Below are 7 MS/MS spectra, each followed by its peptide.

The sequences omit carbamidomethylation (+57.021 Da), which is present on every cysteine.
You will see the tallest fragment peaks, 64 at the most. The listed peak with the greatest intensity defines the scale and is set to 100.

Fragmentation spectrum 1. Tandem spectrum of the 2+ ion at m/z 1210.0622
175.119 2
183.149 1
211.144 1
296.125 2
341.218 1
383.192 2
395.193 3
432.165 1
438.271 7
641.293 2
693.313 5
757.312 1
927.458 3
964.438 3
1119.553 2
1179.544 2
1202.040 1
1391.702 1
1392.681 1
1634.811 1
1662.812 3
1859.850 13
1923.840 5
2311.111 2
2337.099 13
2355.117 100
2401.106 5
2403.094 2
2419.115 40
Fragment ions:
| m/z | ion |
|---|---|
| 175.119 | y1 |
| 757.312 | y6 |
| 1923.840 | y16 |
| 211.144 | b2 |
| 1662.812 | b15 |
| 693.313 | y6-CH4SO |
| 964.438 | y8-CH4SO |
| 1859.850 | y16-CH4SO |
| 183.149 | a2 |
| 1634.811 | a15 |
| 2419.115 | precursor |
Likeliest peptide: LPIGDVATQYFADRDM(+15.99)FCAGR (very likely, 90%)
Mass error: +0.1 ppm
Source protein: T-complex protein 1 subunit eta (Cct7, P80313)
Residues: 293-313

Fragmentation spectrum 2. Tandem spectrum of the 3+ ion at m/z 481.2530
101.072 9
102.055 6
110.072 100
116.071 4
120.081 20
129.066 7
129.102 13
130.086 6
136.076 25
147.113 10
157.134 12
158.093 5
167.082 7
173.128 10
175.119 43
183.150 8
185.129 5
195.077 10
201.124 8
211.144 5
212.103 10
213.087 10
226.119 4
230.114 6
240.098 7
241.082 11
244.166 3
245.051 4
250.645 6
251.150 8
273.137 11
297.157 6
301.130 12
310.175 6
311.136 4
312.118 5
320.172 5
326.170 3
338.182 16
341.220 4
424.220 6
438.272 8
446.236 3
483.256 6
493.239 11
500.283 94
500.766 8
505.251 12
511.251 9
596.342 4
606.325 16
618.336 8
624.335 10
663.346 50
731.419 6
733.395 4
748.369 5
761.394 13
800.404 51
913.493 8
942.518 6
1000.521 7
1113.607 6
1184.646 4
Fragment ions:
| m/z | ion |
|---|---|
| 175.119 | y1 |
| 500.283 | y4 |
| 250.645 | y4 2+ |
| 663.346 | y5 |
| 800.404 | y6 |
| 913.493 | y7 |
| 1000.521 | y8 |
| 500.766 | y8 2+ |
| 1113.607 | y9 |
| 1184.646 | y10 |
| 158.093 | y1-NH3 |
| 483.256 | y4-NH3 |
| 240.098 | b2-H2O |
| 241.082 | b2-NH3 |
| 311.136 | b3-H2O |
| 312.118 | b3-NH3 |
| 424.220 | b4-H2O |
| 511.251 | b5-H2O |
| 624.335 | b6-H2O |
| 761.394 | b7-H2O |
| 101.072 | a1 |
| 230.114 | a2 |
| 157.134 | internal AL-CO |
| 173.128 | internal LS-CO |
| 183.150 | internal PI-CO |
| 185.129 | internal AL |
| 201.124 | internal LS |
| 211.144 | internal PI |
| 251.150 | internal LH |
| 273.137 | internal HY-CO |
| 301.130 | internal HY |
| 320.172 | internal SLH-H2O |
| 326.170 | internal PID |
| 338.182 | internal SLH |
| 102.055 | imm. E |
| 110.072 | imm. H |
| 136.076 | imm. Y |
Likeliest peptide: QEALSLHYPIDR (near certain, 99%)
Mass error: +0.7 ppm
Source protein: Actin-related protein T2 (Actrt2, Q9D9L5)
Residues: 66-77

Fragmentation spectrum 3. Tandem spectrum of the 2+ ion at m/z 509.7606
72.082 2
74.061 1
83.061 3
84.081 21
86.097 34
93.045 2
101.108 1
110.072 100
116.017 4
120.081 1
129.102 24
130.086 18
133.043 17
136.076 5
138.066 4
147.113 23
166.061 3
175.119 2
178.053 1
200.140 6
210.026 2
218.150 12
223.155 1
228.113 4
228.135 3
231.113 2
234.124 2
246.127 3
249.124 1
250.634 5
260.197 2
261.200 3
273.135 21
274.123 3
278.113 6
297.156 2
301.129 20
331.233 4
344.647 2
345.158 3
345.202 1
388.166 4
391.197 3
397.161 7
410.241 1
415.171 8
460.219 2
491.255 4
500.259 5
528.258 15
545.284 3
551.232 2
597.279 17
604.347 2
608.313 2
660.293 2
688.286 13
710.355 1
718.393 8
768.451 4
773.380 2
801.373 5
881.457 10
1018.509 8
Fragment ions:
| m/z | ion |
|---|---|
| 147.113 | y1 |
| 218.150 | y2 |
| 331.233 | y3 |
| 604.347 | y5 |
| 718.393 | y6 |
| 881.457 | y7 |
| 301.129 | b2 |
| 415.171 | b3 |
| 528.258 | b4 |
| 688.286 | b5 |
| 344.647 | b5 2+ |
| 801.373 | b6 |
| 129.102 | y1-H2O |
| 130.086 | y1-NH3 |
| 200.140 | y2-H2O |
| 397.161 | b3-H2O |
| 273.135 | a2 |
| 500.259 | a4 |
| 660.293 | a5 |
| 773.380 | a6 |
| 1018.509 | precursor |
| 228.135 | internal NI |
| 246.127 | internal IC-CO |
| 274.123 | internal IC |
| 278.113 | internal YN |
| 345.158 | internal CLA |
| 388.166 | internal NIC |
| 391.197 | internal YNI |
| 551.232 | internal YNIC |
| 84.081 | imm. K-NH3 |
| 86.097 | imm. L/I |
| 101.108 | imm. K |
| 110.072 | imm. H |
| 133.043 | imm. C(cam) |
| 136.076 | imm. Y |
Likeliest peptide: HYNICLAK (near certain, 99%)
Mass error: +0.1 ppm
Source protein: F-box/WD repeat-containing protein 5 (Fbxw5, Q9QXW2)
Residues: 502-509

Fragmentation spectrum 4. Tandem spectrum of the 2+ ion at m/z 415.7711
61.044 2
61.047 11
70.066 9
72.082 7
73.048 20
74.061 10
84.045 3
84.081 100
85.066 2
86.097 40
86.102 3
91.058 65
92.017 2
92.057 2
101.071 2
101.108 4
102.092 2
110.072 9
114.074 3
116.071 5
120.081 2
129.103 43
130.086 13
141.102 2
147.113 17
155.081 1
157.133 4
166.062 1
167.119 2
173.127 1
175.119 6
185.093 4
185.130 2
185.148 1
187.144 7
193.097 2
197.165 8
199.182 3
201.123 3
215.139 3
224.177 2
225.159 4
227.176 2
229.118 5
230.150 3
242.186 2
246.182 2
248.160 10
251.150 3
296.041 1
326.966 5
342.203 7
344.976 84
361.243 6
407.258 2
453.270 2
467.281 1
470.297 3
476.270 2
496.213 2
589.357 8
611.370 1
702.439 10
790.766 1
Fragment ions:
| m/z | ion |
|---|---|
| 147.113 | y1 |
| 248.160 | y2 |
| 361.243 | y3 |
| 476.270 | y4 |
| 589.357 | y5 |
| 702.439 | y6 |
| 242.186 | b2 |
| 470.297 | b4 |
| 129.103 | y1-H2O |
| 130.086 | y1-NH3 |
| 230.150 | y2-H2O |
| 224.177 | b2-H2O |
| 225.159 | b2-NH3 |
| 453.270 | b4-NH3 |
| 101.108 | a1 |
| 407.258 | precursor-NH3 2+ |
| 342.203 | internal LID |
| 74.061 | imm. T |
| 84.081 | imm. K-NH3 |
| 86.097 | imm. L/I |
Likeliest peptide: KLIDLTK (near certain, 99%)
Mass error: +0.4 ppm
Source protein: ATP-dependent RNA helicase DDX25 (Ddx25, Q9QY15)
Residues: 235-241

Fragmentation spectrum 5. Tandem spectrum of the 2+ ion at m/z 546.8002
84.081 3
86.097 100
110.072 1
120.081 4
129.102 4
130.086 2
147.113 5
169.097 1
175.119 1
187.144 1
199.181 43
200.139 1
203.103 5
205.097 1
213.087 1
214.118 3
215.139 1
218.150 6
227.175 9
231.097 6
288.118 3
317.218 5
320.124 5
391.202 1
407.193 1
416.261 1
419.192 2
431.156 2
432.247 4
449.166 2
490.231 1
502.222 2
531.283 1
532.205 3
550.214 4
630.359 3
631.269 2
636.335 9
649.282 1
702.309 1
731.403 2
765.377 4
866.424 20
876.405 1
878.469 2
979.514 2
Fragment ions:
| m/z | ion |
|---|---|
| 147.113 | y1 |
| 218.150 | y2 |
| 317.218 | y3 |
| 432.247 | y4 |
| 636.335 | y6 |
| 765.377 | y7 |
| 866.424 | y8 |
| 979.514 | y9 |
| 227.175 | b2 |
| 129.102 | y1-H2O |
| 130.086 | y1-NH3 |
| 200.139 | y2-H2O |
| 199.181 | a2 |
| 187.144 | internal IT-CO |
| 203.103 | internal TE-CO |
| 205.097 | internal GF |
| 213.087 | internal TE-H2O |
| 215.139 | internal IT |
| 231.097 | internal TE |
| 288.118 | internal TEG |
| 320.124 | internal GFD |
| 419.192 | internal GFDV |
| 449.166 | internal EGFD |
| 84.081 | imm. K-NH3 |
| 86.097 | imm. L/I |
| 120.081 | imm. F |
Likeliest peptide: IITEGFDVAK (near certain, 99%)
Mass error: -0.4 ppm
Source protein: T-complex protein 1 subunit zeta-2 (Cct6b, Q61390)
Residues: 118-127

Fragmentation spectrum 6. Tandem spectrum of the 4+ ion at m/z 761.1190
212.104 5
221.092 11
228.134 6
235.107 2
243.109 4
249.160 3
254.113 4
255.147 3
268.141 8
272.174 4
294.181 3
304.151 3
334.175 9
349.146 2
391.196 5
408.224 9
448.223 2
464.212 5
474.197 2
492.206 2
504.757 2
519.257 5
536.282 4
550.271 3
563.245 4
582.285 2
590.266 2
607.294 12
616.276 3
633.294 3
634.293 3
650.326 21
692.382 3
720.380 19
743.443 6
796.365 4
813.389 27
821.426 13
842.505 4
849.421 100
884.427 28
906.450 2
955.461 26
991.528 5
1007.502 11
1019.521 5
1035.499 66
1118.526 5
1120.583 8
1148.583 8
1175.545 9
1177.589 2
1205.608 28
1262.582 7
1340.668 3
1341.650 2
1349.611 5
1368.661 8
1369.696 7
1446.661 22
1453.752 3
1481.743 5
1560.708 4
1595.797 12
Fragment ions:
| m/z | ion |
|---|---|
| 294.181 | y2 |
| 268.141 | b2 |
| 550.271 | b5 |
| 607.294 | b6 |
| 304.151 | b6 2+ |
| 720.380 | b7 |
| 849.421 | b8 |
| 1035.499 | b9 |
| 1148.583 | b10 |
| 1205.608 | b11 |
| 590.266 | b6-NH3 |
| 692.382 | a7 |
| 821.426 | a8 |
| 1007.502 | a9 |
| 1120.583 | a10 |
| 243.109 | internal GQG |
| 582.285 | internal PGQGLE |
Likeliest peptide: (-17.03)-QRPGQGLEWIGRIAPGSGSTYYNEM(+15.99)FK (very likely, 85%)
Mass error: -1.1 ppm
Source protein: IgM heavy chain variable region (K7TRE7)
Residues: 31-57

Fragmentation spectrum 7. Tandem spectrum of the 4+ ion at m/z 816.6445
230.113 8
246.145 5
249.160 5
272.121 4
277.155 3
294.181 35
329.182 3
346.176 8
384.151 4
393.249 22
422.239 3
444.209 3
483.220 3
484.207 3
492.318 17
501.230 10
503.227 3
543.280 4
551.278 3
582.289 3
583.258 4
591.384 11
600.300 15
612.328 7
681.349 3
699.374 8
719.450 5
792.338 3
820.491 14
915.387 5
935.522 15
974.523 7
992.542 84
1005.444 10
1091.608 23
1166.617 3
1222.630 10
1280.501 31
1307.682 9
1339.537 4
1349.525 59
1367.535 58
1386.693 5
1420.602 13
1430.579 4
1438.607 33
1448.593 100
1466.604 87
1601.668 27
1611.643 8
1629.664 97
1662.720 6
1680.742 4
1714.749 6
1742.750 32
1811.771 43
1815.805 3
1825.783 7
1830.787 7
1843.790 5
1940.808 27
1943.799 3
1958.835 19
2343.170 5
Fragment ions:
| m/z | ion |
|---|---|
| 294.181 | y2 |
| 393.249 | y3 |
| 492.318 | y4 |
| 591.384 | y5 |
| 719.450 | y6 |
| 820.491 | y7 |
| 935.522 | y8 |
| 992.542 | y9 |
| 1091.608 | y10 |
| 1307.682 | y12 |
| 1680.742 | b15 |
| 1843.790 | b16 |
| 277.155 | y2-NH3 |
| 974.523 | y9-H2O |
| 1662.720 | b15-H2O |
| 1825.783 | b16-H2O |
| 1815.805 | a16 |
| 329.182 | internal TQV |
| 422.239 | internal PPVQ |
| 444.209 | internal DTQV |
| 551.278 | internal PPVQE |
Likeliest peptide: LTPPVQEEMGHCDSVYLSEVGDTQVVVFK (very likely, 90%)
Mass error: -1.1 ppm

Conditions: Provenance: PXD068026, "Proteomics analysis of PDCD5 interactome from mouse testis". This sample is of Mus musculus origin. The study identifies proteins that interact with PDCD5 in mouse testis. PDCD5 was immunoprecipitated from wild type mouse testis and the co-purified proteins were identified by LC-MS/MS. Peptides were produced with trypsin as the protease. Which instrument? Q Exactive Plus. Note that fragments of known charge are reported as if singly charged.